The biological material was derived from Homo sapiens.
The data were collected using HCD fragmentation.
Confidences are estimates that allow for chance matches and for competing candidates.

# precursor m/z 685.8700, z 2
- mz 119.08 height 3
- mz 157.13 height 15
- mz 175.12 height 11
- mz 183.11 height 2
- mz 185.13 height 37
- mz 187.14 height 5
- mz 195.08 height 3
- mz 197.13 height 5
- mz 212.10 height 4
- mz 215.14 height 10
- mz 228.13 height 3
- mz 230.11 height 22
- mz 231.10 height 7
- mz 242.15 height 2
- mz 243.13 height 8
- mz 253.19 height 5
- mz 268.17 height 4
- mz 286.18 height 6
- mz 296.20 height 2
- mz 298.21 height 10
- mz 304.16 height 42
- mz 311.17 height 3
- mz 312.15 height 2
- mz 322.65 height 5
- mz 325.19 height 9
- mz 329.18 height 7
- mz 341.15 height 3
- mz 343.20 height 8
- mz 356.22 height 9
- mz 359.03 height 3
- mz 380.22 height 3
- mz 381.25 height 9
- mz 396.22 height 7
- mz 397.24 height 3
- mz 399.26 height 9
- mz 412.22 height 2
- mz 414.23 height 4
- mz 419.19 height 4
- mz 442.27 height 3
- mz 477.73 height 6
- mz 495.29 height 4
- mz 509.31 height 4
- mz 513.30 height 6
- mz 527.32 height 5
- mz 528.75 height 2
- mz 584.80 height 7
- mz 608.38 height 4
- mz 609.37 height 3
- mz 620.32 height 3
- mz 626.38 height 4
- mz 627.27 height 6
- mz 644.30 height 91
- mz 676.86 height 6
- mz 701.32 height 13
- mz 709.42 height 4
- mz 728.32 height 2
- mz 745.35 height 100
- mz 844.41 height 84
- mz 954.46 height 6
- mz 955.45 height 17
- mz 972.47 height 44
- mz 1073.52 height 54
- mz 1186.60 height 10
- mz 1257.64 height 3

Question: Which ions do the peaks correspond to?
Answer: 175.12: y1 | 304.16: y2 | 419.19: y3 | 644.30: y5 | 745.35: y6 | 844.41: y7 | 972.47: y8 | 1073.52: y9 | 1186.60: y10 | 1257.64: y11 | 185.13: b2 | 298.21: b3 | 399.26: b4 | 527.32: b5 | 626.38: b6 | 627.27: y5-NH3 | 728.32: y6-NH3 | 954.46: y8-H2O | 955.45: y8-NH3 | 477.73: y8-H2O^2+ | 528.75: y9-NH3^2+ | 584.80: y10-H2O^2+ | 620.32: y11-H2O^2+ | 381.25: b4-H2O | 509.31: b5-H2O | 608.38: b6-H2O | 709.42: b7-H2O | 157.13: a2 | 676.86: p-H2O^2+ | 187.14: internal LT-CO | 197.13: internal LT-H2O | 212.10: internal TQ-H2O | 215.14: internal LT | 228.13: internal QV | 230.11: internal TQ | 268.17: internal ALT-H2O | 286.18: internal ALT | 311.17: internal TQV-H2O | 325.19: internal LTQ-H2O | 329.18: internal TQV | 341.15: internal PQD | 343.20: internal LTQ | 414.23: internal ALTQ | 442.27: internal LTQV

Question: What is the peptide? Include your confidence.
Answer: LALTQVTPQDER, probability 0.99

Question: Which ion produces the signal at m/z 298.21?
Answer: m/z: 298.21 | Ion: b3 | Description: the first 3 residues (LAL), charge 1+

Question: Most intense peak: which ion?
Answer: The peak at m/z 745.35 comes from y6, that is, the last 6 residues (TPQDER), charge 1+.

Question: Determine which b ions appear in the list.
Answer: b2, b3, b4, b5 and b6.

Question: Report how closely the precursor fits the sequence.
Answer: Since the calculated m/z is 685.8673, the error works out to +3.9 ppm.